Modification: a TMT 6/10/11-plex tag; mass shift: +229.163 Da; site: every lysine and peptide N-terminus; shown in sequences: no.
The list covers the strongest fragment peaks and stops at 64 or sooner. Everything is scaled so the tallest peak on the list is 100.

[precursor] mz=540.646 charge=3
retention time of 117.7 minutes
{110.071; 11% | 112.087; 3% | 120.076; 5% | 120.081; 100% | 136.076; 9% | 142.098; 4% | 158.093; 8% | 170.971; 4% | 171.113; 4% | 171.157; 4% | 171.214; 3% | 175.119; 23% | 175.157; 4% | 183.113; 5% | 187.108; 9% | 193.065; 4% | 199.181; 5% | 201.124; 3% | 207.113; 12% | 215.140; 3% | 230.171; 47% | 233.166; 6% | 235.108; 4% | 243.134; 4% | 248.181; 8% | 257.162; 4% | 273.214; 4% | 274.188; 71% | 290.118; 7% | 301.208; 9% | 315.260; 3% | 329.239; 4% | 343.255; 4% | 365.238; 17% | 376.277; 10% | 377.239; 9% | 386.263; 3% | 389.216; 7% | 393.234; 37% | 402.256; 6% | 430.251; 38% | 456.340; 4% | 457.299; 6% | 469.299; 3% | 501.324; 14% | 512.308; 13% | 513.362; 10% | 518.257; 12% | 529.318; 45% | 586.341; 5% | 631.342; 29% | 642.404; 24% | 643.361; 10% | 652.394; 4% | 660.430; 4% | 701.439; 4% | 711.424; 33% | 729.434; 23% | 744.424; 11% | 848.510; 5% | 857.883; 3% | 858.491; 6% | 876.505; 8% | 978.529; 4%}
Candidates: {"AEVLSFILEDVR": "99%"}
Formula: C71[13C]4H123N16[15N]O22
Matched intensity: 71%
Cleavages seen: 11 of 11
Taxon: Homo sapiens
Observed mass: 1618.916 Da
Peak annotations: 120.081 -> imm F, 274.188 -> y(2), 230.171 -> whole tag, 529.318 -> b(3), 430.251 -> b(2), 711.424 -> b(5)-H2O, 631.342 -> y(5), 642.404 -> b(4), 729.434 -> b(5), 175.119 -> y(1), 501.324 -> a(3), 207.113 -> internal SF-CO, 518.257 -> y(4), 744.424 -> y(6), 301.208 -> b(1), 876.505 -> b(6), 158.093 -> y(1)-NH3, 389.216 -> y(3), 402.256 -> a(2), 858.491 -> b(6)-H2O, 848.510 -> a(6), 183.113 -> internal LS-H2O, 257.162 -> y(2)-NH3, 273.214 -> a(1), 701.439 -> a(5), 235.108 -> internal SF, 978.529 -> y(8), 243.134 -> internal LE, 201.124 -> internal LS, 215.140 -> internal LE-CO, 112.087 -> imm R-NH3

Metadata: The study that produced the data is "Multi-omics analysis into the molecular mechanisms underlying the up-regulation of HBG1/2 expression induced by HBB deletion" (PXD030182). The sample was obtained from Homo sapiens. Sample conditions: strain: HUDEP2; material: cells; mixed conditions: wild type and HBB knockout. Proteolysis: trypsin. Spectra were recorded on LTQ Orbitrap using HCD fragmentation.